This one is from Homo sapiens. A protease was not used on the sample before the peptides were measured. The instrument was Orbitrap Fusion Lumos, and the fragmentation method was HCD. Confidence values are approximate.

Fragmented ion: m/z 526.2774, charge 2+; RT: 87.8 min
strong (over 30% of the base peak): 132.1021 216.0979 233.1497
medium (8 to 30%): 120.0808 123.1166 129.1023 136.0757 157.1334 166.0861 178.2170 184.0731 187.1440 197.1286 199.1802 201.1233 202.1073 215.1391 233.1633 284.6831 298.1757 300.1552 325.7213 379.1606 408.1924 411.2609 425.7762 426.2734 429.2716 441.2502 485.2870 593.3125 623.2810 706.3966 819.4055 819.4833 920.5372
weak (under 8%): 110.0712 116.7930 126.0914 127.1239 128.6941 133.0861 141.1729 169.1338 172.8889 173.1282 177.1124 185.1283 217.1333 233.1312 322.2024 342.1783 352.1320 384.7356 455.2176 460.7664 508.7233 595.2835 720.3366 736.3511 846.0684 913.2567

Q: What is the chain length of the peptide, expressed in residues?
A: Number of residues: 9.

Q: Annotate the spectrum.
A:
imm(F): 120.0808
y1: 132.1021
imm(Y): 136.0757
y2-H2O: 215.1391
b2: 216.0979
y2: 233.1497
internal PVT: 298.1757
b3: 379.1606
internal YPF: 408.1924
y4-H2O: 411.2609
y4: 429.2716
internal PFPV: 441.2502
a5: 595.2835
b5: 623.2810
b6: 720.3366
b7: 819.4055

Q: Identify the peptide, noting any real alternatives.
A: SQYPFPVTL (99%)